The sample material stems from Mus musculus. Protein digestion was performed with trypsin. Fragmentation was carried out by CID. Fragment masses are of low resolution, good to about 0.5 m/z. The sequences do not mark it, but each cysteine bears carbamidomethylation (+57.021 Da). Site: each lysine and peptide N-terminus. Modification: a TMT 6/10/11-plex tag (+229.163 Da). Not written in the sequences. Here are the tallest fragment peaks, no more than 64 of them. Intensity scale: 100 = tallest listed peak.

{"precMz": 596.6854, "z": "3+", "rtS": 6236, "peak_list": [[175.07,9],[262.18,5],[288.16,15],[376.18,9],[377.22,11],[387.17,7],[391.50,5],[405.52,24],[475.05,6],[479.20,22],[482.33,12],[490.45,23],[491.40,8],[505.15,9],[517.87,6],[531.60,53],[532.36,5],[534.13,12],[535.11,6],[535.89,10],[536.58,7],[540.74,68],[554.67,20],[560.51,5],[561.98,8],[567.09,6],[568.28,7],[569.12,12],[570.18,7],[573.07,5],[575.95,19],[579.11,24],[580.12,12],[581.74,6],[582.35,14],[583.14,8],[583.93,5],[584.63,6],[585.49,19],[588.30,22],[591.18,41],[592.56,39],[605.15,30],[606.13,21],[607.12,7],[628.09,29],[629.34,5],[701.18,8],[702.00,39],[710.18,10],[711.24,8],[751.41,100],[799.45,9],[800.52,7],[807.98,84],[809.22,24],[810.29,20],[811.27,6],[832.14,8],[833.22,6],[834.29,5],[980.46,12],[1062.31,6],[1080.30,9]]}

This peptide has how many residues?
15 residues.

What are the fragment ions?
ion	m/z
y1 +R	175.07
y2 +L	288.16
y3 +V	387.17
y4 +M[Oxidation]	534.13
y5 +A	605.15
y7 +NL	832.14
y8(2+) +F	490.45
b6	710.18
b7(2+) +V	405.52
b9(2+) +FN	535.89
b10(2+) +L	592.56
b11(2+) +A	628.09
b13(2+) +M[Oxidation]V	751.41
b3-H2O or b8(2+)	479.20
b12(2+) or y6-NH3	701.18

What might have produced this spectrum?
LGPVGGVFNLAM[Oxidation]VLR
Certainty: 99%

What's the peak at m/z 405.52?
The ion observed at m/z 405.52 is b7(2+). It represents the first 7 residues (LGPVGGV), charge 2+.

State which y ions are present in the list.
y1, y2, y3, y4, y5, y7 and y8.

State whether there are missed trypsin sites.
The peptide contains none.

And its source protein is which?
Fatty acid synthase (Fasn, P19096), residues 1955 to 1969.